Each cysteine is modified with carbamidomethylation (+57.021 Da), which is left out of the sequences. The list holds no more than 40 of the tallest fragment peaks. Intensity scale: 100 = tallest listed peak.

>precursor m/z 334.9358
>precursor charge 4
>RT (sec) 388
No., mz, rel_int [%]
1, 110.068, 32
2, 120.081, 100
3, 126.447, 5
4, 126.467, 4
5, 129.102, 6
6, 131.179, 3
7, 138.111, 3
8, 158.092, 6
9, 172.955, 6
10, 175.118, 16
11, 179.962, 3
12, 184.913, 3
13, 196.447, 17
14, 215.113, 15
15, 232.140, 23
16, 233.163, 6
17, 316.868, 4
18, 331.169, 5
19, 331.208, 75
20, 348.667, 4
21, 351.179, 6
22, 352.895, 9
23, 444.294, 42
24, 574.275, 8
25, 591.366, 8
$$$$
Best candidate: KNHGATHFIVGR, 0.90
Mass error: -1.4 ppm | Share of listed intensity explained: 70% | Bonds covered: 5 of 11 | Protein match: Sulfate adenylyltransferase (MET3, A0A8S8ZFK8)
Peak labels: [(120.08, "imm F"), (158.09, "y1-NH3"), (175.12, "y1"), (215.11, "y2-NH3"), (232.14, "y2"), (331.21, "y3"), (444.29, "y4"), (591.37, "y5")]

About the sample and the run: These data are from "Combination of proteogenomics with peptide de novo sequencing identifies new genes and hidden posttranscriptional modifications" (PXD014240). The sample analysed here came from Sordaria macrospora. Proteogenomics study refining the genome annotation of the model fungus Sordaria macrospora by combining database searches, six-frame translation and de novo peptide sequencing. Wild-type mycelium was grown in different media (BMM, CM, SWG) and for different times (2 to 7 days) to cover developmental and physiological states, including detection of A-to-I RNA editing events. The sample: strain: R19027 (wild type); genotype: wild type; genome: PRJNA391581; material: mycelium; time: 7 days; medium: BMM liquid medium; method: trypsin digestion, pH 8. The digest was prepared with trypsin.